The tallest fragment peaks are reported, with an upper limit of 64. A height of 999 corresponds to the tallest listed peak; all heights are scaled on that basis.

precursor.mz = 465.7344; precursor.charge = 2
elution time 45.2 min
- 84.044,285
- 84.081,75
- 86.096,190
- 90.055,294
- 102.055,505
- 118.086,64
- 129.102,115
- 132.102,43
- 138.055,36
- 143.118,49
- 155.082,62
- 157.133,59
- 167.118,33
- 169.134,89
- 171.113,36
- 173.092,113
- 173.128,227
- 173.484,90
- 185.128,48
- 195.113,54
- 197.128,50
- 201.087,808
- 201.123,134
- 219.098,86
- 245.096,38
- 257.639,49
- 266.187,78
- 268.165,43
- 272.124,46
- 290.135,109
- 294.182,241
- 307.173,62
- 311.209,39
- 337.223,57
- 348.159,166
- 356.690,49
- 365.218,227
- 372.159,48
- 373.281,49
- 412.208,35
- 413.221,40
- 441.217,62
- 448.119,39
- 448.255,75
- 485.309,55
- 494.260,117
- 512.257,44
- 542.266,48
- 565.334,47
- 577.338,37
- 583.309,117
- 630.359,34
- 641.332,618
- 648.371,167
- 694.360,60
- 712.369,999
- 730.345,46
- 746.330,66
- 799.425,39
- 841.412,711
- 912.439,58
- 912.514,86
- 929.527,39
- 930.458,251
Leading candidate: TVM[+15.9949]PPVAEA
P(correct): 99%
PTMs: oxidation on M3
Calculated monoisotopic mass: 929.4528 Da
Precursor mass error: +1.5 ppm
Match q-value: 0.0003
Neutral mass: 929.454 Da
Residues whose order the peaks leave open: T1-V2
What each peak is: immonium E-H2O 84.044, y1 90.055, immonium E 102.055, int VA-CO 143.118, int PP-CO 167.118, int PV-CO 169.134, int VA 171.113, a2 173.128, int PP 195.113, int PV 197.128, y2-H2O 201.087, b2 201.123, y2 219.098, int M[+15.9949]P 245.096, int PVA 268.165, y3-H2O 272.124, y3 290.135, int PPV 294.182, b3 348.159, int PPVA 365.218, int VM[+15.9949]PP 441.217, int PPVAE 494.260, b5 542.266, b6-CH4SO 577.338, y6 583.309, b6 641.332, b7-CH4SO 648.371, b7-H2O 694.360, b7 712.369, y7 730.345, b8 841.412, p 930.458

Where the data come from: The sample comes from Homo sapiens. Sample conditions: run type: fraction series; strain: SK-N-MC expressing HLA-A*02:01; material: cells; health: Ewing sarcoma; treatment: untreated; extract: HLA class I peptides (bb7.2 immunoprecipitation); fraction: 5. Sample preparation did not include digestion with a protease. MS instrument: Orbitrap Fusion.